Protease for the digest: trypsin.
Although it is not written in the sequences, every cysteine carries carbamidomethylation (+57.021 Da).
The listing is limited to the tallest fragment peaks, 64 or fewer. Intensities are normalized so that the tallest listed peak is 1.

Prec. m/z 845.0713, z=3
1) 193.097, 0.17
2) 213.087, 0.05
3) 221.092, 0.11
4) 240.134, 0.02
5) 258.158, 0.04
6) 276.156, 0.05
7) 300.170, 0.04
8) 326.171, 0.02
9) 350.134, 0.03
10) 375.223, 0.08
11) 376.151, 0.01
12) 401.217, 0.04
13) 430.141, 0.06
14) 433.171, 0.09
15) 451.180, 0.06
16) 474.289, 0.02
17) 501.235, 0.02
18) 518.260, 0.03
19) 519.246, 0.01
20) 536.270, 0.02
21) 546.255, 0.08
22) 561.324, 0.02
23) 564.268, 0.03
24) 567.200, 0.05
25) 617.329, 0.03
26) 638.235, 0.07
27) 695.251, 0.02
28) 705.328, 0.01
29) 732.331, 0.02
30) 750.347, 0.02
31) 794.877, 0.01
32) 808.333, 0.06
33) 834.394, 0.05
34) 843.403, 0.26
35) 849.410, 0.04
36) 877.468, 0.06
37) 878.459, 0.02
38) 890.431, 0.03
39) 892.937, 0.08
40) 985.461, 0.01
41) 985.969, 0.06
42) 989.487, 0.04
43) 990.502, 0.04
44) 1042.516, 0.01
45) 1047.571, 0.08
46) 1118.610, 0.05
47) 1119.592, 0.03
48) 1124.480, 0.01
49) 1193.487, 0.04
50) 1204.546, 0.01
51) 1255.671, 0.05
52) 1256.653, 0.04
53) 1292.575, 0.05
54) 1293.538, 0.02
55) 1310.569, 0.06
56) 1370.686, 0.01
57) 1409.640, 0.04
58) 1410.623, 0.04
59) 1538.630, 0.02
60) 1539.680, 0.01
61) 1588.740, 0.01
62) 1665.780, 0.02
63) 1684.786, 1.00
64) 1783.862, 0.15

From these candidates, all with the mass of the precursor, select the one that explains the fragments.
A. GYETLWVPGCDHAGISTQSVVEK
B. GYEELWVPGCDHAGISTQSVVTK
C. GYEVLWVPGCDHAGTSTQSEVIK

A, sequence GYETLWVPGCDHAGISTQSVVEK. Number of matched b and y ions: 18 for A, 2 for B and 2 for C.

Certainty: 99%
Annotated peaks:
* 193.10 = a2
* 221.09 = b2
* 276.16 = y2
* 300.17 = int. LW
* 350.13 = b3
* 375.22 = y3
* 401.22 = int. TLW
* 430.14 = int. PGCD
* 433.17 = b4-H2O
* 451.18 = b4
* 474.29 = y4
* 536.27 = a5
* 546.26 = b5-H2O
* 561.32 = y5
* 564.27 = b5
* 567.20 = int. PGCDH
* 638.24 = int. PGCDHA
* 732.33 = b6-H2O
* 750.35 = b6
* 834.39 = y16-NH3++
* 849.41 = b7
* 877.47 = y8
* 985.46 = y18++
* 1047.57 = y10
* 1118.61 = y11
* 1255.67 = y12
* 1370.69 = y13
* 1684.79 = y16
* 1783.86 = y17